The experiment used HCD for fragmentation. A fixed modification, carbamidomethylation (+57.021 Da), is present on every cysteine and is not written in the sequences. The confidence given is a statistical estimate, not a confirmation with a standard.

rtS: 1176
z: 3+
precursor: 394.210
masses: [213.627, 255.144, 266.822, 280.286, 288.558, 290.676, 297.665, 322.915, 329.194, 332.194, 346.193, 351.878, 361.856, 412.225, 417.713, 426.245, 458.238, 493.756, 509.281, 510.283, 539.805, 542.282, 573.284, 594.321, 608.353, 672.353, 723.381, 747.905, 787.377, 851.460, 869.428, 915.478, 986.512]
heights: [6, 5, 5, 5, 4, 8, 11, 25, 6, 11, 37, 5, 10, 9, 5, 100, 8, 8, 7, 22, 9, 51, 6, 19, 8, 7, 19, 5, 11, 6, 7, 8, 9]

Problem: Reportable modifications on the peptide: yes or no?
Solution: Yes, this peptide has oxidation on M7.

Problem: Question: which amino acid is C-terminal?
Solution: Arginine [R].

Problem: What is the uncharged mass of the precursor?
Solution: The calculation (m/z − 1.00728) × 3 returns 1179.608 Da.

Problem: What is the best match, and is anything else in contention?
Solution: PPAKDVM(+15.99)PGPR
Certainty: firm, 99%

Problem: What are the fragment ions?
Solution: y4^2 at 213.63; b5^2 at 255.14; y3 at 329.19; y10^3 at 361.86; b8-18^2 at 417.71; y4 at 426.25; y8^2 at 458.24; y9^2 at 493.76; b5 at 509.28; y10-64^2 at 510.28; y10^2 at 542.28; y5 at 573.28; y6-64 at 608.35; y6 at 672.35; y7-64 at 723.38; y7 at 787.38; y8 at 915.48; y9 at 986.51